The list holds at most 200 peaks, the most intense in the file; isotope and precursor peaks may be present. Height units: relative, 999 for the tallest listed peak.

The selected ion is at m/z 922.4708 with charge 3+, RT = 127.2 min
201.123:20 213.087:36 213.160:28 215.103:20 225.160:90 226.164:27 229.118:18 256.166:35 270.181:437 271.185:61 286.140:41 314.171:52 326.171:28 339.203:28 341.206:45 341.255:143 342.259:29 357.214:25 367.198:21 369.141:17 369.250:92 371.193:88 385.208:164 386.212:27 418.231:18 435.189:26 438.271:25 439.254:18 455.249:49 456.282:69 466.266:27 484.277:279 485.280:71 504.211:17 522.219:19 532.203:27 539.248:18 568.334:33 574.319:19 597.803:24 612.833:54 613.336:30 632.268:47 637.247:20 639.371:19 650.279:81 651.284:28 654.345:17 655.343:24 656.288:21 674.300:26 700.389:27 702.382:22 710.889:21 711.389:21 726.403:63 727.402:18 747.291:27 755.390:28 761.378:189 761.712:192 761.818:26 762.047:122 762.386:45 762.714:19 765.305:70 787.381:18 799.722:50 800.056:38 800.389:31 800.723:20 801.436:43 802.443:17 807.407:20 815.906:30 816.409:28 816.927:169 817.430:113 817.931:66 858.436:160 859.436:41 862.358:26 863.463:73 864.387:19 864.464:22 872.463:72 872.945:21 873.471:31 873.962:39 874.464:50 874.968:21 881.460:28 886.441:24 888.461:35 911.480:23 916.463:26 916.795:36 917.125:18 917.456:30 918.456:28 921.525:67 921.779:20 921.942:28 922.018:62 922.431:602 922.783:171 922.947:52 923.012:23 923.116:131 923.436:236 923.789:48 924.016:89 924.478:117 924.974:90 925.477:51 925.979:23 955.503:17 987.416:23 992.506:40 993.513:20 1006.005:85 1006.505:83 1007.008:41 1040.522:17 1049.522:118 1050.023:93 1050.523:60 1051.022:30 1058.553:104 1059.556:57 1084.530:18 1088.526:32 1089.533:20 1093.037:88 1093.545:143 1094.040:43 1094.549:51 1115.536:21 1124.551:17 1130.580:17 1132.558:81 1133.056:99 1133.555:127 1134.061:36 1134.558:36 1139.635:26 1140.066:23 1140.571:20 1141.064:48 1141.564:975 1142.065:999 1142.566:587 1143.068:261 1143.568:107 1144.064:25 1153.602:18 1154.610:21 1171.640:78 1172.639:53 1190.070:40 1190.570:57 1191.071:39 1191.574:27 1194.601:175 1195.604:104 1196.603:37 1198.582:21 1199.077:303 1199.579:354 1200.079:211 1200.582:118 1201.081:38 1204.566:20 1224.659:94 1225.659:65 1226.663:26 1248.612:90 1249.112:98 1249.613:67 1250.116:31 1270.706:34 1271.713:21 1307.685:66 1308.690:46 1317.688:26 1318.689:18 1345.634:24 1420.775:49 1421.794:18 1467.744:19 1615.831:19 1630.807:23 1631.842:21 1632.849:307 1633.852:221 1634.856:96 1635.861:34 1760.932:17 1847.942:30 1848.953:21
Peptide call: LGVVDPSSYSQPDLITTEHSALNWK[Label:13C(6)15N(2)]
Match probability: 0.99
Modifications: a heavy SILAC label on K25
Calculated monoisotopic mass: 2764.3799 Da
Precursor mass error: +3.8 ppm
Intensity explained: 65%
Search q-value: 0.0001
Stretches of unproven order: L1-V3, S10-Q11, P12-D13, W24-K25
Assigned peaks:
| m/z | ion |
|---|---|
| 201.123 | int. DL-CO |
| 213.087 | int. DP |
| 215.103 | int. VD |
| 229.118 | int. DL |
| 256.166 | int. GVV |
| 270.181 | b3 |
| 271.185 | b3 iso1 |
| 314.171 | int. VVD |
| 326.171 | int. PDL |
| 341.206 | y2 |
| 341.255 | a4 |
| 342.259 | a4 iso1 |
| 369.250 | b4 |
| 371.193 | int. GVVD |
| 435.189 | int. PSSY |
| 439.254 | int. PDLI |
| 455.249 | y3 |
| 456.282 | a5 |
| 466.266 | b5-H2O |
| 484.277 | b5 |
| 485.280 | b5 iso1 |
| 522.219 | int. PSSYS |
| 568.334 | y4 |
| 597.803 | y10++ |
| 639.371 | y5 |
| 650.279 | int. PSSYSQ |
| 651.284 | int. PSSYSQ iso1 |
| 654.345 | y11++ |
| 702.382 | y12-NH3++ |
| 710.889 | y12++ |
| 711.389 | y12++ iso1 |
| 726.403 | y6 |
| 727.402 | a8 |
| 755.390 | b8 |
| 816.927 | y14++ |
| 817.430 | y14++ iso1 |
| 817.931 | y14++ iso2 |
| 863.463 | y7 |
| 864.464 | y7 iso1 |
| 916.463 | parent-H2O+++ |
| 916.795 | parent-H2O+++ iso1 |
| 917.125 | parent-H2O+++ iso2 |
| 917.456 | parent-H2O+++ iso3 |
| 924.478 | y16++ |
| 924.974 | y16++ iso1 |
| 925.477 | y16++ iso2 |
| 925.979 | y16++ iso3 |
| 992.506 | y8 |
| 993.513 | y8 iso1 |
| 1006.005 | y17++ |
| 1006.505 | y17++ iso1 |
| 1007.008 | y17++ iso2 |
| 1040.522 | y18-H2O++ |
| 1049.522 | y18++ |
| 1050.023 | y18++ iso1 |
| 1050.523 | y18++ iso2 |
| 1051.022 | y18++ iso3 |
| 1084.530 | y19-NH3++ |
| 1093.037 | y19++ |
| 1093.545 | y9 |
| 1094.549 | y9 iso1 |
| 1115.536 | b11-H2O |
| 1132.558 | y20-H2O++ |
| 1133.056 | y20-H2O++ iso1 |
| 1133.555 | y20-H2O++ iso2 |
| 1134.061 | y20-H2O++ iso3 |
| 1141.564 | y20++ |
| 1142.065 | y20++ iso1 |
| 1142.566 | y20++ iso2 |
| 1143.068 | y20++ iso3 |
| 1190.070 | y21-H2O++ |
| 1190.570 | y21-H2O++ iso1 |
| 1191.071 | y21-H2O++ iso2 |
| 1191.574 | y21-H2O++ iso3 |
| 1194.601 | y10 |
| 1195.604 | y10 iso1 |
| 1196.603 | y10 iso2 |
| 1199.077 | y21++ |
| 1199.579 | y21++ iso1 |
| 1200.079 | y21++ iso2 |
| 1200.582 | y21++ iso3 |
| 1248.612 | y22++ |
| 1249.112 | y22++ iso1 |
| 1249.613 | y22++ iso2 |
| 1250.116 | y22++ iso3 |
| 1307.685 | y11 |
| 1308.690 | y11 iso1 |
| 1345.634 | b13 |
| 1420.775 | y12 |
| 1615.831 | y14-NH3 |
| 1632.849 | y14 |
| 1633.852 | y14 iso1 |
| 1634.856 | y14 iso2 |
| 1635.861 | y14 iso3 |
| 1847.942 | y16 |
| 1848.953 | y16 iso1 |

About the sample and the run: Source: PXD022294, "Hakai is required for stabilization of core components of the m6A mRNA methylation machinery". The material is from Drosophila melanogaster. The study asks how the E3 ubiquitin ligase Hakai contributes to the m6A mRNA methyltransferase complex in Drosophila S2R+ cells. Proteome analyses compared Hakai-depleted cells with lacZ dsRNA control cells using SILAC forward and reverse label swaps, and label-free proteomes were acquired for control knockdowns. Conditions of this sample: strain: S2R+; material: cells; silac mix: Hakai knockdown (heavy) vs lacZ control knockdown (light), forward. Enzymatic digestion was performed using trypsin. Fragmentation was carried out by HCD, with Q Exactive Plus as the instrument.